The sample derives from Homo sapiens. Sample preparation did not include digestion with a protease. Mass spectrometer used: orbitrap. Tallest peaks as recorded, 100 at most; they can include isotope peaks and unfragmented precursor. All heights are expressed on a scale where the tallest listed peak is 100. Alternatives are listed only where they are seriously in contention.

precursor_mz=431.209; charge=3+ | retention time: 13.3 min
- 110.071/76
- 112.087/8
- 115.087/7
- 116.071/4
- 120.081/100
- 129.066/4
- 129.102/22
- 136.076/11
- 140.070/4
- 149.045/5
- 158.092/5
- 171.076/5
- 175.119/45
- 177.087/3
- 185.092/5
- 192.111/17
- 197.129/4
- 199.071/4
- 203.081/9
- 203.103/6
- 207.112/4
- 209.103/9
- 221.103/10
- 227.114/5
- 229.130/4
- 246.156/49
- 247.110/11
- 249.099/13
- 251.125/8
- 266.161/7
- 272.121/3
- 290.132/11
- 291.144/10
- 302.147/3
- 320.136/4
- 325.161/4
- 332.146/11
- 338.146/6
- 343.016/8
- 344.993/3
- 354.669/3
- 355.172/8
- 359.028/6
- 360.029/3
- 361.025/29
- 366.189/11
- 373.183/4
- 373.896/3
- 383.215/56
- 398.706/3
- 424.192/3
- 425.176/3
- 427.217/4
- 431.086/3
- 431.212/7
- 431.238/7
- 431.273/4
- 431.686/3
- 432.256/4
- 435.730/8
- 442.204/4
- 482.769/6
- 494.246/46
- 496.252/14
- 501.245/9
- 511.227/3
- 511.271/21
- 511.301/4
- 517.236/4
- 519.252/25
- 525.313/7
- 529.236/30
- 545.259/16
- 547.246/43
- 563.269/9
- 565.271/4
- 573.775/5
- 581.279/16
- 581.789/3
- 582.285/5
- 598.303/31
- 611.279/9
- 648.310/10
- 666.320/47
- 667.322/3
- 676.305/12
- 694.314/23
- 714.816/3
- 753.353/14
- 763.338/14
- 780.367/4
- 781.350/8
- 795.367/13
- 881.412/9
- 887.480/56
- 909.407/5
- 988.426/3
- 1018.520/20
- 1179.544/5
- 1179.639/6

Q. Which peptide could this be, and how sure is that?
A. {"ESRSSFSQHAR": "99%"}

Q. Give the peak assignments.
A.
175.119 y1
246.156 y2
383.215 y3
192.111 y3++
511.271 y4
598.303 y5
581.789 y10++
373.183 b3
547.246 b5
694.314 b6
781.350 b7
909.407 b8
158.092 y1-NH3
229.130 y2-NH3
366.189 y3-NH3
494.246 y4-NH3
581.279 y5-NH3
291.144 y5-NH3++
199.071 b2-H2O
355.172 b3-H2O
442.204 b4-H2O
529.236 b5-H2O
676.305 b6-H2O
763.338 b7-H2O
519.252 a5
666.320 a6
753.353 a7
881.412 a8
431.212 p+++
209.103 internal HA
424.192 internal SQHA
110.071 imm. H
112.087 imm. R-NH3
120.081 imm. F
582.285 y5-NH3 M+1
667.322 a6 M+1

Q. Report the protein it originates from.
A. Prelamin-A/C (LMNA, P02545), residues 425 to 435.